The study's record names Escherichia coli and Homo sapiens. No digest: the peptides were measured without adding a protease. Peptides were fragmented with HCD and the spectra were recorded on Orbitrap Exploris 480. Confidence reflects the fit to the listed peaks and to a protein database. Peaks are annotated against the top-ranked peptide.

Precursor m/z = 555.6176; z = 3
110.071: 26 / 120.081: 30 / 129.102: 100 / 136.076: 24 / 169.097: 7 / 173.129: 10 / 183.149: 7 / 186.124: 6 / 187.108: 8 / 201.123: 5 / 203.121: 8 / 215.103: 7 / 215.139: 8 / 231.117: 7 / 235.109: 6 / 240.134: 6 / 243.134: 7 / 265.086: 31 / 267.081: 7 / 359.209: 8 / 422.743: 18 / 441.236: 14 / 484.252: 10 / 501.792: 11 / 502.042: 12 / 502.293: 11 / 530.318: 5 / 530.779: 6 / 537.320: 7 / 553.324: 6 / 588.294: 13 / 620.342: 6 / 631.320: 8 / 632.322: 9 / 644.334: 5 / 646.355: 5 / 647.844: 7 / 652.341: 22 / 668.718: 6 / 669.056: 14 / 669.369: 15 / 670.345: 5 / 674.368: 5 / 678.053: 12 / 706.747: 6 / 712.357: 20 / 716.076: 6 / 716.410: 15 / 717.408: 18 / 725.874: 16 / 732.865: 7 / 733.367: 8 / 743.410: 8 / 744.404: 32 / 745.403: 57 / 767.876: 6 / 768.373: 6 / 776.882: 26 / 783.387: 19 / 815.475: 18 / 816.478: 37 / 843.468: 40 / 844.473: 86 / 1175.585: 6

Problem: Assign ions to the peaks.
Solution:
| m/z | ion |
|---|---|
| 110.071 | H immonium |
| 120.081 | F immonium |
| 136.076 | Y immonium |
| 187.108 | a2 |
| 215.103 | b2 |
| 243.134 | y2-NH3 |
| 422.743 | y6²⁺ |
| 484.252 | y11³⁺ |
| 530.779 | y8²⁺ |
| 553.324 | y4 |
| 588.294 | y9²⁺ |
| 652.341 | y10²⁺ |
| 725.874 | y11²⁺ |
| 783.387 | y12²⁺ |
| 844.473 | y6 |
| 1175.585 | y9 |

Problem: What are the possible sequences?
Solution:
* VDFKDTDYKRHQL	0.99